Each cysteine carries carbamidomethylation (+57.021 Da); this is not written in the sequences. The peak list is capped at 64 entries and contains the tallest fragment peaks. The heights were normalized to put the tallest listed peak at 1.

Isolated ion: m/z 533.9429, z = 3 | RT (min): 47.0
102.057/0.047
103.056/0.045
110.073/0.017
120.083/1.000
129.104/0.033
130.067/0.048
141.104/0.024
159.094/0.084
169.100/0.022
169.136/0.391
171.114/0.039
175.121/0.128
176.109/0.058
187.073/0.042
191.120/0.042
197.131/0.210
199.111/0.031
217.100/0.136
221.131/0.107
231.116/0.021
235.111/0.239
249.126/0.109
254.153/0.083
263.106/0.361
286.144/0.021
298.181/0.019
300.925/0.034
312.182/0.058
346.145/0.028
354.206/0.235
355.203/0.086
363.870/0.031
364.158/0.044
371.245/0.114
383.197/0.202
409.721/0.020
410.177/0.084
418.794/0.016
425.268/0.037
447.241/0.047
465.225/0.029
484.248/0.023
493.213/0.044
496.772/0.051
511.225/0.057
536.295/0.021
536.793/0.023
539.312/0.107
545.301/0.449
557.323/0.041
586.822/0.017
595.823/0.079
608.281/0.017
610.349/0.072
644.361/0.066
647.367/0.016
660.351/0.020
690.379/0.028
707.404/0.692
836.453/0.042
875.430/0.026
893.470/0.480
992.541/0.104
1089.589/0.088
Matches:
1. FDFTPVGEPANLHR | near certain, 99%
Mods: none | Precursor mass error: +14.2 ppm | Cleavages seen: 12 of 13 | Order not shown by the fragments: F1-D2
Identified fragments: [(175.12, "y1"), (312.18, "y2"), (425.27, "y3"), (539.31, "y4"), (610.35, "y5"), (707.40, "y6"), (354.21, "y6^2+"), (836.45, "y7"), (893.47, "y8"), (447.24, "y8^2+"), (992.54, "y9"), (496.77, "y9^2+"), (1089.59, "y10"), (545.30, "y10^2+"), (595.82, "y11^2+"), (263.11, "b2"), (410.18, "b3"), (511.23, "b4"), (608.28, "b5"), (690.38, "y6-17"), (409.72, "y7-18^2+"), (536.30, "y10-18^2+"), (536.79, "y10-17^2+"), (586.82, "y11-18^2+"), (660.35, "y12-18^2+"), (493.21, "b4-18"), (235.11, "a2"), (141.10, "int PA-28"), (169.10, "int PA"), (169.14, "int PV-28"), (171.11, "int TP-28"), (187.07, "int GE"), (197.13, "int PV"), (199.11, "int TP"), (221.13, "int FT-28"), (231.12, "int FT-18"), (249.13, "int FT"), (254.15, "int PVG"), (286.14, "int VGE"), (298.18, "int TPV"), (355.20, "int TPVG"), (383.20, "int PVGE"), (102.06, "imm. E"), (110.07, "imm. H"), (120.08, "imm. F")]

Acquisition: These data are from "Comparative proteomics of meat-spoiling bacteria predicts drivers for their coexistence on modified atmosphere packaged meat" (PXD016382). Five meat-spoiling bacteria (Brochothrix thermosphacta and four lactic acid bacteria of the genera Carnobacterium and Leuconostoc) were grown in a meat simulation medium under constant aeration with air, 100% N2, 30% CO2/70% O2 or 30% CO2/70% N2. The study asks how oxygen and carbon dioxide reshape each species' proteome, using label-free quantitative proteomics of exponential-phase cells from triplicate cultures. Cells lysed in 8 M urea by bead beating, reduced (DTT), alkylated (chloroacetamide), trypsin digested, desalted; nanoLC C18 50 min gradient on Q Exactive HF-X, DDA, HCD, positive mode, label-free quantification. Recorded for this sample: material: bacterial cells; medium: meat simulation medium; time: exponential growth phase. Proteins were cut into peptides with trypsin. Recorded with HCD fragmentation (instrument: Q Exactive HF-X).